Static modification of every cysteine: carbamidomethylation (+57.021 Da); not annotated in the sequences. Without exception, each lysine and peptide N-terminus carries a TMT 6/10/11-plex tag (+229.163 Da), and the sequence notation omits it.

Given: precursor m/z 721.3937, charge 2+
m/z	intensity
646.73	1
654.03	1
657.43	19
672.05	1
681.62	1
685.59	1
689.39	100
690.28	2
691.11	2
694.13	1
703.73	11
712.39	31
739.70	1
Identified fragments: no ion series assigned
Candidate: no peptide assigned
Neutral mass: 1440.773 Da

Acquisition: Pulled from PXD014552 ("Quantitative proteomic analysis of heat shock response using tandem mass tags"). Source species: Saccharomyces cerevisiae. Experimental condition: run type: fraction series; method: TMT 2-plex, multinotch SPS-MS3, Orbitrap Fusion; fraction: fraction 20. MS2 resolution: low (0.5 m/z tolerance).